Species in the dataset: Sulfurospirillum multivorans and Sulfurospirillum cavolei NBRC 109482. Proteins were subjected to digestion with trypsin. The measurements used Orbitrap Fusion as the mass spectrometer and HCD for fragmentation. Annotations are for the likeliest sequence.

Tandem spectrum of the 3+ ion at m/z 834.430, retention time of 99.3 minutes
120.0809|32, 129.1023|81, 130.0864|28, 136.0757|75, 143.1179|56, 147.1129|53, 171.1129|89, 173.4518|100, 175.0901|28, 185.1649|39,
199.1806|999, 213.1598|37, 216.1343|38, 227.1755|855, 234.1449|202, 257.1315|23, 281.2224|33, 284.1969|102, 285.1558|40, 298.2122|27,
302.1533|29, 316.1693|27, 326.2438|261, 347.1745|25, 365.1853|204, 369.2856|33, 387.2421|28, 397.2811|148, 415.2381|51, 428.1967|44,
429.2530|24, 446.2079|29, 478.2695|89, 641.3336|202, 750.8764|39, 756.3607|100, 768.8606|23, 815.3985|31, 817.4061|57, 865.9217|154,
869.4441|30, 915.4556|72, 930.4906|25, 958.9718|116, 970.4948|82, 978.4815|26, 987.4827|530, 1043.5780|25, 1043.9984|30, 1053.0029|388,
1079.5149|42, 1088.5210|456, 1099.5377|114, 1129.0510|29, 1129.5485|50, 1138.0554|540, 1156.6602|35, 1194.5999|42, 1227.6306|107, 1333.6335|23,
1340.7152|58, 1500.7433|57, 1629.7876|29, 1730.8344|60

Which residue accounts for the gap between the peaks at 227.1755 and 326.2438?
The separation is 99.0683, consistent with valine (V) at residue mass 99.0684.

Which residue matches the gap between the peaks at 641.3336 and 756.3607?
The gap comes to 115.0271. The residue that fits is aspartate (D), residue mass 115.0269.

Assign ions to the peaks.
129.1023 y1-H2O, 130.0864 y1-NH3, 136.0757 immonium Y, 143.1179 internal VA-CO, 147.1129 y1, 171.1129 internal VA, 185.1649 internal IV-CO, 199.1806 a2, 213.1598 internal IV, 216.1343 y2-H2O, 227.1755 b2, 234.1449 y2, 284.1969 internal IVA, 302.1533 internal VAM, 326.2438 b3, 347.1745 y3-H2O, 365.1853 y3, 369.2856 a4, 397.2811 b4, 415.2381 internal IVAM, 478.2695 y4, 641.3336 y5, 750.8764 y12++, 756.3607 y6, 815.3985 y13++, 865.9217 y14++, 869.4441 y7, 915.4556 y15++, 958.9718 y16++, 970.4948 y8, 978.4815 y17-H2O++, 987.4827 y17++, 1043.9984 y18-H2O++, 1053.0029 y18++, 1079.5149 y19-H2O++, 1088.5210 y19++, 1099.5377 y9, 1129.0510 y20-H2O++, 1129.5485 y20-NH3++, 1138.0554 y20++, 1194.5999 y21++, 1227.6306 y10, 1340.7152 y11, 1500.7433 y12, 1629.7876 y13, 1730.8344 y14

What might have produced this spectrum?
IIVAMGSVTEC(cam)LKETIDYLMSK
Posterior probability: 0.99
Other contenders: none close

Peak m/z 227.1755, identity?
The identity of the m/z 227.1755 peak is b2: the first 2 residues (II), charge 1+.

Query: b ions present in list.
b2, b3 and b4.

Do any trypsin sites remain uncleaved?
Missed after K13; count 1.